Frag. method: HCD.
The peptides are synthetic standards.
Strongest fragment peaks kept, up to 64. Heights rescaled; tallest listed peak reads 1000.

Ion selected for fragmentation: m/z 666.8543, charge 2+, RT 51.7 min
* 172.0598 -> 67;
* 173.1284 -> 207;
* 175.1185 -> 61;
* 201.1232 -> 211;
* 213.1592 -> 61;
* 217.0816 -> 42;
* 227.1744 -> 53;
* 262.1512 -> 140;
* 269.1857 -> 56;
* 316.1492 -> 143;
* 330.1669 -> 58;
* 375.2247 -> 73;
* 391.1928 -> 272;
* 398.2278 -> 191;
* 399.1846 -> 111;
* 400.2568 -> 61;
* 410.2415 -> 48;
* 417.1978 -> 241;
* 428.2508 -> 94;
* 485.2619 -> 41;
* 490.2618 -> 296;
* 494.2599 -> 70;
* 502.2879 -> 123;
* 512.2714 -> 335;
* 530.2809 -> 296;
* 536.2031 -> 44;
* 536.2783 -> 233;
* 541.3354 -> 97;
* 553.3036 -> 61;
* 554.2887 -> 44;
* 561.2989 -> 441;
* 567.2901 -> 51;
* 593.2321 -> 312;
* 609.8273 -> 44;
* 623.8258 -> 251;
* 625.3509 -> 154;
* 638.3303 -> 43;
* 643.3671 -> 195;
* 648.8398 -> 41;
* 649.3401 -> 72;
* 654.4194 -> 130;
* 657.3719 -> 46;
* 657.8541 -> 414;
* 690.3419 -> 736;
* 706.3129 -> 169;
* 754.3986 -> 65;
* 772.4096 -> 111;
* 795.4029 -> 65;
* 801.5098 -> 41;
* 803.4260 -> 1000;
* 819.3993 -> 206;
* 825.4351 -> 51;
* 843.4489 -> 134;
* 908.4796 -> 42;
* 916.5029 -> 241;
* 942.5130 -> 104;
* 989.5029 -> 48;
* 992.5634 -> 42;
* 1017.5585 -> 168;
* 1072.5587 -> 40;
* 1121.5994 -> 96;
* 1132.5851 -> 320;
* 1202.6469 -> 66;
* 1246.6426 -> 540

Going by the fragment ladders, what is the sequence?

The precursor is at m/z 666.8543, its charge is 2+, and its neutral mass is 1331.694 Da.

With water plus a proton (19.018) as the starting point, the y ladder from the C-terminus reads:
y1 175.1185: +156.1007 = R
y2 262.1512: +87.0327 = S
y3 391.1928: +129.0416 = E
y4 490.2618: +99.0690 = V
y5 561.2989: +71.0371 = A
y6 690.3419: +129.0430 = E
y7 803.4260: +113.0841 = L/I
y8 916.5029: +113.0769 = L/I
y9 1017.5585: +101.0556 = T
y10 1132.5851: +115.0266 = D
Delta mass, final y ion to intact peptide (MH+): 200.12 = tentatively L/I + S, or T + V, order unknown

Reading from the N-terminal end, the b series starts at a proton (1.007):
b2 201.1232: +200.1159 = tentatively L/I + S, or T + V, order unknown
b3 316.1492: +115.0260 = D
b4 417.1978: +101.0486 = T
b5 530.2809: +113.0831 = L/I
b6 643.3671: +113.0862 = L/I
b7 772.4096: +129.0425 = E
b8 843.4489: +71.0393 = A
b9 942.5130: +99.0641 = V
How far from the last b ion to MH+ minus water? 372.18 = perhaps W + W

Combined: [gap 200.1159]DTLLEAVESR. These steps give only the mass of each gap. Read L as L or I.

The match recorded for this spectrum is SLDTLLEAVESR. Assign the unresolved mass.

200.1159 Da is SL, whose residues add up to 200.116.
Total: 1331.693 Da calculated, 1331.694 Da from the precursor.

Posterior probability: 99%
Interpreted peaks:
173.1284 → a2+
175.1185 → y1+
201.1232 → b2+
217.0816 → internal-DT
227.1744 → internal-LL
262.1512 → y2+
316.1492 → b3+
330.1669 → internal-LDT
391.1928 → y3+
399.1846 → b4-H2O+
417.1978 → b4+
490.2618 → y4+
502.2879 → a5+
512.2714 → b5-H2O+
530.2809 → b5+
561.2989 → y5+
625.3509 → b6-H2O+
643.3671 → b6+
657.8541 → prec-H2O++
690.3419 → y6+
754.3986 → b7-H2O+
772.4096 → b7+
803.4260 → y7+
825.4351 → b8-H2O+
843.4489 → b8+
916.5029 → y8+
942.5130 → b9+
1017.5585 → y9+
1132.5851 → y10+